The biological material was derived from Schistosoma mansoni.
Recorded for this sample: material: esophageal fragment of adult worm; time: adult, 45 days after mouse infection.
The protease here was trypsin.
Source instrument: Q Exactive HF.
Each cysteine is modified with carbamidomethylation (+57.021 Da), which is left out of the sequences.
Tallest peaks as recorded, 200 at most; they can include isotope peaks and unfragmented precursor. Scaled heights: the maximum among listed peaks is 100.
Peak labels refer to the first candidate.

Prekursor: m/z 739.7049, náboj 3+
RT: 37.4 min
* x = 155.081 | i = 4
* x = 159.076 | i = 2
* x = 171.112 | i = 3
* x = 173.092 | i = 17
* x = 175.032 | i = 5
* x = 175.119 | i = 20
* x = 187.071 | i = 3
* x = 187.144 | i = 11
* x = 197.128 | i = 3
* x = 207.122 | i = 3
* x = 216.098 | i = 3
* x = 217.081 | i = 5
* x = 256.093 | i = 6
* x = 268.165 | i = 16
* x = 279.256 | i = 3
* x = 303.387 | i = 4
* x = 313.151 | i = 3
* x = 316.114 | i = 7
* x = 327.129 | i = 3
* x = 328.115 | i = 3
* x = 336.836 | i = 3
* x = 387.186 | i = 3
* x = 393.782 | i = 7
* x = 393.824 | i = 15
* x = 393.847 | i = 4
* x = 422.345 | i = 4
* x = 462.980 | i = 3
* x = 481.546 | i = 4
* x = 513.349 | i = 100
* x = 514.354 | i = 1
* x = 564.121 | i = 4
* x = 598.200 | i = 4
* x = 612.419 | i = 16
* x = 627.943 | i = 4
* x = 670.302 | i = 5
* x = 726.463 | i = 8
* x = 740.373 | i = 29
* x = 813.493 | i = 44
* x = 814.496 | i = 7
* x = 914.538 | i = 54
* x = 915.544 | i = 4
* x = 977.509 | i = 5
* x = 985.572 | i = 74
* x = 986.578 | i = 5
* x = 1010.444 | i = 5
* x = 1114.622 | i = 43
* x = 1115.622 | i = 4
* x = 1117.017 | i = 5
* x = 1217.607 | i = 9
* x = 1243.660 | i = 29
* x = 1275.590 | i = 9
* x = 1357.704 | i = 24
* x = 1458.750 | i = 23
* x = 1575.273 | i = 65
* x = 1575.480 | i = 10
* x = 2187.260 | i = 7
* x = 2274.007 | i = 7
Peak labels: 175.119 y1 +R; 513.349 y4 +PLK; 612.419 y5 +V; 726.463 y6 +N; 813.493 y7 +S; 914.538 y8 +T; 985.572 y9 +A; 1114.622 y10 +E; 1243.660 y11 +E; 1357.704 y12 +N; 1458.750 y13 +T; 173.092 b2 +AT; 155.081 b2-H2O; 268.165 b3-H2O; 670.302 b7-H2O; 159.076 int(GT); 171.112 int(IG); 197.128 int(VP); 216.098 int(TN); 217.081 int(TD); 316.114 int(DEA); 387.186 int(IGTD); 514.354 y4 iso1; 814.496 y7 iso1; 915.544 y8 iso1; 986.578 y9 iso1; 1115.622 y10 iso1
Proposed sequence: ATIGTDEATNEEATSNVPLKR
Confidence in the match: very high
Competing matches: none
Molecular formula: C91H153N27O37 | Calculated mass: 2216.0921 Da | Precursor mass error: +0.4 ppm | Cleavages seen: 12 of 20 | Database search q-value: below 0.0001 | Order not fixed by the main ion series: A1-T2, I3-A8, P18-K20